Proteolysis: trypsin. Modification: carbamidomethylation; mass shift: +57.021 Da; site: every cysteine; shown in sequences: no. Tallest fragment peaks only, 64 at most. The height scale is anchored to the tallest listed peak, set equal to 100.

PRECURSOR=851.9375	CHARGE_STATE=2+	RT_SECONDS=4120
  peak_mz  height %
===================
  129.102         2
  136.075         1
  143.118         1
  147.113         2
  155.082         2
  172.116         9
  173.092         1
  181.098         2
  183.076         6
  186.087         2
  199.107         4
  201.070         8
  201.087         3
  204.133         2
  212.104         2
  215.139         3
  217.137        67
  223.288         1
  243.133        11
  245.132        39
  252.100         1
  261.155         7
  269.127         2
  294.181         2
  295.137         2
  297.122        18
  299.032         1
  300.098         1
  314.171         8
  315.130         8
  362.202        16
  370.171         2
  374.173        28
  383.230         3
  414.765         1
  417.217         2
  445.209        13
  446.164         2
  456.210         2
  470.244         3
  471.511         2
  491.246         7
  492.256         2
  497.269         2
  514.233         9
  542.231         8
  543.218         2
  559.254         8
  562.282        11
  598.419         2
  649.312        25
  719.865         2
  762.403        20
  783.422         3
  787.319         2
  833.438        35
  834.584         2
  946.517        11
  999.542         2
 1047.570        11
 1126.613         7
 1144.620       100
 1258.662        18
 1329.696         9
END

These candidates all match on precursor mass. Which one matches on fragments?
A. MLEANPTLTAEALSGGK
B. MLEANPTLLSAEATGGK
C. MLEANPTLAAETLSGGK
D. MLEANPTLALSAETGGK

D fits best.

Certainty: 0.99
Peak labels: [(129.102, "y1-H2O"), (147.113, "y1"), (173.092, "int(EA-CO)"), (181.098, "int(PT-H2O)"), (183.076, "int(EA-H2O)"), (186.087, "int(AN)"), (199.107, "int(PT)"), (201.087, "int(EA)"), (204.133, "y2"), (212.104, "int(NP)"), (215.139, "int(TL)"), (217.137, "a2"), (243.133, "int(LE)"), (245.132, "b2"), (261.155, "y3"), (314.171, "int(LEA)"), (315.130, "int(EAN)"), (362.202, "y4"), (374.173, "b3"), (383.230, "int(PTLA)"), (417.217, "y9++"), (445.209, "b4"), (491.246, "y5"), (542.231, "b5-NH3"), (559.254, "b5"), (562.282, "y6"), (649.312, "y7"), (762.403, "y8"), (833.438, "y9"), (946.517, "y10"), (1047.570, "y11"), (1126.613, "y12-H2O"), (1144.620, "y12"), (1258.662, "y13"), (1329.696, "y14")]